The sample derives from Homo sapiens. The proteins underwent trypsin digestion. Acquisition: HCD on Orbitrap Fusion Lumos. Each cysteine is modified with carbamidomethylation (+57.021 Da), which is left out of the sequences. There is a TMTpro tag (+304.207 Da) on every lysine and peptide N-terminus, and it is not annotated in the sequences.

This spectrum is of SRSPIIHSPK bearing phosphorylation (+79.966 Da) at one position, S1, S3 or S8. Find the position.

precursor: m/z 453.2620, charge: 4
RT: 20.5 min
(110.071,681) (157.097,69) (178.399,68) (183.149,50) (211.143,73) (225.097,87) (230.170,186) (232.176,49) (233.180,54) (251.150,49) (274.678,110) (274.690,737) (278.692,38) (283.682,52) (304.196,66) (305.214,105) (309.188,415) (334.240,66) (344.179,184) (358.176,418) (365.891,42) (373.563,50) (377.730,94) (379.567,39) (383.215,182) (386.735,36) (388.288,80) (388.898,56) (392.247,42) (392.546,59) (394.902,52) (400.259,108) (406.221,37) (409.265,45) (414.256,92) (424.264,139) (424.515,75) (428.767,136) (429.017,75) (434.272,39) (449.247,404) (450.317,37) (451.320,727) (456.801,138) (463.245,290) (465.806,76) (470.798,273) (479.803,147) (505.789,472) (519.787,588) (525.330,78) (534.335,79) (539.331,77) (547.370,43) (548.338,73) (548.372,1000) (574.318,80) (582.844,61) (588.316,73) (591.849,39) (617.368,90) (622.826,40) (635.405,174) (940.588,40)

The modification sits at S3, so the peptide is SRS(ph)PIIHSPK. The assignment to S3 agrees with b2++ at 274.678 and b1 at 392.247, while the assignment to S1 does not. A modification at S3 accounts for b3++ at 358.176, b5++ at 463.245 and b6++ at 519.787, whereas one at S8 does not.

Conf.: near certain, 99%
Peak assignments: 451.32 y1 +K | 548.37 y2 +P | 274.69 y2++ | 635.41 y3 +S | 386.74 y4++ +H | 392.25 b1 +S | 274.68 b2++ +R | 358.18 b3++ +S(ph) | 463.25 b5++ +PI | 519.79 b6++ +I | 588.32 b7++ +H | 392.55 b7+++ | 377.73 y4-H2O++ | 434.27 y5-H2O++ | 617.37 b3-H3PO4 | 309.19 b3-H3PO4++ | 414.26 b5-H3PO4++ | 940.59 b6-H3PO4 | 470.80 b6-H3PO4++ | 539.33 b7-H3PO4++ | 582.84 b8-H3PO4++ | 622.83 b8-H2O++ | 428.77 parent-H3PO4++++ | 183.15 PI-CO internal | 211.14 PI internal | 225.10 HS internal | 251.15 IH internal | 110.07 immonium H | 305.21 intact tag | 429.02 parent-H3PO4++++ isotope